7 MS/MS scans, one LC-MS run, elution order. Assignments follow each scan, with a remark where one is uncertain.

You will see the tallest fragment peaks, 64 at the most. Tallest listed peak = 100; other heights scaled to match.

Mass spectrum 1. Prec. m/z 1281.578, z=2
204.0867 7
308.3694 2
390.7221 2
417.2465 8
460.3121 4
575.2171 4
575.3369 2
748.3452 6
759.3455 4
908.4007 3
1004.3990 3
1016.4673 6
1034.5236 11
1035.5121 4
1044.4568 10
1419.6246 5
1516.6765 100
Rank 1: SSSSVATSEAHPPTPSSSDESDLER via the M+2 peak
Estimated probability: 0.60
Alternatives: other (0.40)
Peaks accounted for: y3 (417.2465), y6 (748.3452), y13 (1419.6246), y14 (1516.6765), b11 (1044.4568), a11 (1016.4673)

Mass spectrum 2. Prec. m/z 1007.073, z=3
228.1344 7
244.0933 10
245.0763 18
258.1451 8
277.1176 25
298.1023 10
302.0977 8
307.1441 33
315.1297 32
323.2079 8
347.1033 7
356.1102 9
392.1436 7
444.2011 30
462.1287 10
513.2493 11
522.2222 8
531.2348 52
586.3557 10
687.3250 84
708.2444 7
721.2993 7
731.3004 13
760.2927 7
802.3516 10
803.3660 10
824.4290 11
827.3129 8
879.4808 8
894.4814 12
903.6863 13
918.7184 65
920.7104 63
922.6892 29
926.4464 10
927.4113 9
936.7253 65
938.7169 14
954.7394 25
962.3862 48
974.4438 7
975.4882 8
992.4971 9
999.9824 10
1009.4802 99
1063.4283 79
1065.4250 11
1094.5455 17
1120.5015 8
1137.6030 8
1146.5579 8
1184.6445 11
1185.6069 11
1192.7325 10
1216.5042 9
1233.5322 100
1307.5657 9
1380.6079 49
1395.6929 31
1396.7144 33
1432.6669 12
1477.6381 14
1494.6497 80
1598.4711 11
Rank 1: AQDEFEC[Carbamidomethyl]AN[Deamidated]GEC[Carbamidomethyl]INFGLTC[Carbamidomethyl]DGVSHC[Carbamidomethyl]K
Estimated probability: 0.50
Alternatives: AQDEFEC[Carbamidomethyl]ANGEC[Carbamidomethyl]INFGLTC[Carbamidomethyl]DGVSHC[Carbamidomethyl]K via the M+1 peak (0.35)
Peaks accounted for (first sequence): y2 (307.1441), y3 (444.2011), y4 (531.2348), y6 (687.3250), y7 (802.3516), y8 (962.3862), y9 (1063.4283), y11 (1233.5322), y12 (1380.6079), y13 (1494.6497), b3 (315.1297), y11-17 (1216.5042), b3-17 (298.1023), int(IN) (228.1344), int(QD) (244.0933), int(DE) (245.0763), int(EF) (277.1176), int(N[Deamidated]GE) (302.0977), int(C[Carbamidomethyl]AN[Deamidated]) (347.1033), int(DEF) (392.1436), int(N[Deamidated]GEC[Carbamidomethyl]) (462.1287)

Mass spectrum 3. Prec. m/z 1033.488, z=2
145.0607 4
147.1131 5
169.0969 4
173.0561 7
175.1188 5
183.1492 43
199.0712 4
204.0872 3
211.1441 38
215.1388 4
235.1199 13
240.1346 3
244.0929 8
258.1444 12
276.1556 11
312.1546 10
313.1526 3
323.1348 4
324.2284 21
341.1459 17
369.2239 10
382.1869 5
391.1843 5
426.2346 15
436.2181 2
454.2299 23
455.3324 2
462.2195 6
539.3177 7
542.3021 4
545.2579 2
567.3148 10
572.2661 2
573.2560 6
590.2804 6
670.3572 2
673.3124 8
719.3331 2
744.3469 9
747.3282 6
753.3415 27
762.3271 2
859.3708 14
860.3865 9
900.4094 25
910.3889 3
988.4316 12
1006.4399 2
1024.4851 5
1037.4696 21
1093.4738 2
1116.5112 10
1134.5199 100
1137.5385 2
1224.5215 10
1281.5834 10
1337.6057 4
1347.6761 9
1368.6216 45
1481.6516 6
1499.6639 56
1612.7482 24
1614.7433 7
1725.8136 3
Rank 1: N[Deamidated]GAPIIMSFPHFYQADEK
Estimated probability: 0.98
Alternatives: none
Peaks accounted for: y1 (147.1131), y2 (276.1556), y3 (391.1843), y4 (462.2195), y5 (590.2804), y6 (753.3415), y7 (900.4094), y8 (1037.4696), y9 (1134.5199), y10 (1281.5834), y11 (1368.6216), y12 (1499.6639), y13 (1612.7482), b2 (173.0561), b3 (244.0929), b4 (341.1459), b5 (454.2299), b6 (567.3148), y2-18 (258.1444), y5-18 (572.2661), y5-17 (573.2560), y9-18 (1116.5112), y12-18 (1481.6516), b4-18 (323.1348), b5-18 (436.2181), a2 (145.0607), a4 (313.1526), a5 (426.2346), a6 (539.3177), prec-18(2+) (1024.4851), int(AP) (169.0969), int(PI-28) (183.1492), int(PI) (211.1441), int(PH) (235.1199), int(PII) (324.2284), int(FPH) (382.1869), int(PIIMS) (542.3021), int(PHFYQ) (673.3124), int(PHFYQA) (744.3469)

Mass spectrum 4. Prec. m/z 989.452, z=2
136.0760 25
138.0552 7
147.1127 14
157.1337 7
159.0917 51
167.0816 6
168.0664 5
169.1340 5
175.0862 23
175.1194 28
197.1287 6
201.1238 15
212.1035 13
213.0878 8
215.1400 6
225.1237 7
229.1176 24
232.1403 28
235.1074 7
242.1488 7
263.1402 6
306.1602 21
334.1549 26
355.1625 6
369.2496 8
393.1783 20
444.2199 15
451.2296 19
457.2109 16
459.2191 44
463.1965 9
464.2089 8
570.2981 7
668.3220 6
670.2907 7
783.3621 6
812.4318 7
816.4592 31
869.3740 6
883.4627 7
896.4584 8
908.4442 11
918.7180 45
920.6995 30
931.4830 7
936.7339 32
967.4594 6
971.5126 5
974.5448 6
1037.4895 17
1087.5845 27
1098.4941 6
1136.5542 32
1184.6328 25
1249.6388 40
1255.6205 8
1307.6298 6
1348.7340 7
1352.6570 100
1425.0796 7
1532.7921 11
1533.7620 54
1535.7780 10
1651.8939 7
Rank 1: TQYAC[Carbamidomethyl]PPFDLIEC[Carbamidomethyl]SFK via the M+2 peak
Estimated probability: 0.99
Alternatives: none
Peaks accounted for: y1 (147.1127), y5 (670.2907), y6 (783.3621), y7 (896.4584), y10 (1255.6205), y11 (1352.6570), b3 (393.1783), b4 (464.2089), y11-17(2+) (668.3220), b2-18 (212.1035), b2-17 (213.0878), int(PPFD) (457.2109), imm. Y (136.0760)

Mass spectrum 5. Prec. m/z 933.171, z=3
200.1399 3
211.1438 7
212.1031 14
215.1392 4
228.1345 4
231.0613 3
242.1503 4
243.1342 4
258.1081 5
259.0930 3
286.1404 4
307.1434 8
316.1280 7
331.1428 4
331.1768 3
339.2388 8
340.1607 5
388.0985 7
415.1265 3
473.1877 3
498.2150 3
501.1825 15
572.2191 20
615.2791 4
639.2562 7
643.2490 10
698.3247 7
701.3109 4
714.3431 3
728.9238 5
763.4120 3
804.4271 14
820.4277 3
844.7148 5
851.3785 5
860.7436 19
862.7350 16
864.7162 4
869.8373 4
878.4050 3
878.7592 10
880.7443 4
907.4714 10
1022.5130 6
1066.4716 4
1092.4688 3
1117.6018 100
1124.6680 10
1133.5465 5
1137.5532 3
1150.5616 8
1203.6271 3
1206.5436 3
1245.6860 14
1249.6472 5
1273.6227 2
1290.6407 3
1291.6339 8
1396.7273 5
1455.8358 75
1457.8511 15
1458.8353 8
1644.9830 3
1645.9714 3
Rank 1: VGEWELIQESAVPLKPLSGPGYTGIR via the M+1 peak
Estimated probability: 0.90
Alternatives: none
Peaks accounted for: y7 (763.4120), y8 (820.4277), y9 (907.4714), y11 (1117.6018), y12 (1245.6860), y14 (1455.8358), b3 (286.1404), b6 (714.3431), int(GPG) (212.1031), int(PLK) (339.2388)

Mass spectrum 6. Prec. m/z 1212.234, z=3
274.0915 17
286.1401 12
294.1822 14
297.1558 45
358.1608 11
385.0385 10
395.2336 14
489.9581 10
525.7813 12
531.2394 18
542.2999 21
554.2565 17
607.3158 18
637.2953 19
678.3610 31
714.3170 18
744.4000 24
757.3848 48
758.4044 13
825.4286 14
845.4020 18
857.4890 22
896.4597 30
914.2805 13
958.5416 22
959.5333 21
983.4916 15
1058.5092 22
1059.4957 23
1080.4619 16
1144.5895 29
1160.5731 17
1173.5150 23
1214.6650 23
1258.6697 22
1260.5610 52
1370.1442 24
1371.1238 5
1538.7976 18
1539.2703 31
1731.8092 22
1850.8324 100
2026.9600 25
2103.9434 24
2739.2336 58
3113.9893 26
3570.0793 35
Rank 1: DGLLAHAFAPGPGVGGDSHFDDDELWTLGEGQVVR
Estimated probability: 0.90
Alternatives: none
Peaks accounted for: y7 (744.4000), y8 (857.4890), y9 (958.5416), y10 (1144.5895), y15 (1731.8092), y26 (2739.2336), y26(2+) (1370.1442), b3 (286.1401), b6 (607.3158), b7 (678.3610), b8 (825.4286), b9 (896.4597), b11(2+) (525.7813), int(DEL) (358.1608)

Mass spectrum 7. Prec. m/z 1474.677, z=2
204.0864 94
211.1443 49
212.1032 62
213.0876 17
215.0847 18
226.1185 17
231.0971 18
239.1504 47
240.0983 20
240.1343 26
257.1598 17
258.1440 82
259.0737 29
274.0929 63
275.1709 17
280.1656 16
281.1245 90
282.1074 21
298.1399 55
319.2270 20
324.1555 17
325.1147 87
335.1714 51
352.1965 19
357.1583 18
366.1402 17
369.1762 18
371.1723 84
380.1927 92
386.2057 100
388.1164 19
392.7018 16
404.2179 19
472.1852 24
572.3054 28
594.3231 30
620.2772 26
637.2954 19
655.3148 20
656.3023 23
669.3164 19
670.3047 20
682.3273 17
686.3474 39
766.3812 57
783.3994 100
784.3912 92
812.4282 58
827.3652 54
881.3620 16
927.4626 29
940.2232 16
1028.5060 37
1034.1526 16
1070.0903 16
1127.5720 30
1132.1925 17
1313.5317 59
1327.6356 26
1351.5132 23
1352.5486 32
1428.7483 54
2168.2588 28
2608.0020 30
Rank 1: DSLPIC[Carbamidomethyl]PVDASGC[Carbamidomethyl]FTAEVTDFAGQYVK via the M+1 peak
Estimated probability: 0.60
Alternatives: other (0.40)
Peaks accounted for: y5 (594.3231), y7 (812.4282), y8 (927.4626), y9 (1028.5060), y10 (1127.5720), y12 (1327.6356), b3-18 (298.1399)

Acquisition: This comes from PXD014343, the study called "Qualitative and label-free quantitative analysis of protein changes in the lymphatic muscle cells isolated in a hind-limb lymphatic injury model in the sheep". The specimen is from Ovis aries. Sample details: material: primary lymphatic muscle cells (cultured); medium: DMEM high glucose with 10% fetal bovine serum; pooling: cells pooled from three sheep by leg of origin. The proteins underwent trypsin digestion. Note that the instrument was Q Exactive.